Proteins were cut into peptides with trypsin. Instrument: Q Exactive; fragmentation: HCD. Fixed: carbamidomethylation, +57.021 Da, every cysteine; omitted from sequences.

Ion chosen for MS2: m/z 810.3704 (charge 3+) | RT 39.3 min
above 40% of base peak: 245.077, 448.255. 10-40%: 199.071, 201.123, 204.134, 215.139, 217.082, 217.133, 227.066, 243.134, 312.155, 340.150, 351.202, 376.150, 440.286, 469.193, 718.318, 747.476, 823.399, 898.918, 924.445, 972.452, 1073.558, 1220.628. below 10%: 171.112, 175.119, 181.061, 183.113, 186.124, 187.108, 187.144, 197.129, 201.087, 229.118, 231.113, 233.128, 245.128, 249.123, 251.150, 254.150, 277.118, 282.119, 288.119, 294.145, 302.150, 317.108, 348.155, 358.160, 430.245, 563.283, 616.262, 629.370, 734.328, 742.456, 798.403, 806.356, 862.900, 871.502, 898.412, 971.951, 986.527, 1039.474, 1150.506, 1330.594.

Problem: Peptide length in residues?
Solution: Residue count: 21.

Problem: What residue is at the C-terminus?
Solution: That is lysine (K).

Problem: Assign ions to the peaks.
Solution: {"y2 +GK": 204.134, "y3 +F": 351.202, "y4 +P": 448.255, "y5 +D": 563.283, "y7 +PY": 823.399, "y8 +T": 924.445, "y9 +D": 1039.474, "y11 +YQ": 1330.594, "y12++ +H": 734.328, "y14++ +GS": 806.356, "y15++ +L": 862.900, "y16++ +A": 898.412, "y17++ +F": 971.951, "b2 +ED": 245.077, "b3 +I": 358.160, "y2-H2O": 186.124, "y2-NH3": 187.108, "y4-H2O": 430.245, "y10-NH3": 1150.506, "b2-H2O": 227.066, "b3-H2O": 340.150, "b4-H2O": 469.193, "b5-H2O": 616.262, "a2": 217.082, "internal LG": 171.112, "internal DI-CO": 201.123, "internal IE-CO": 215.139, "internal PF-CO": 217.133, "internal DI": 229.118, "internal IE": 243.134, "internal PF": 245.128, "internal EF-CO": 249.123, "internal EF": 277.118, "internal GSH": 282.119, "internal PFG": 302.150, "internal EFA": 348.155, "internal PYD": 376.150, "y16++ isotope": 898.918, "y17++ isotope": 972.452}

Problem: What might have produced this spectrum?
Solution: EDIEFALGSHYQDTPYDPFGK (prob. 0.99)

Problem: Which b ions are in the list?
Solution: b2 and b3.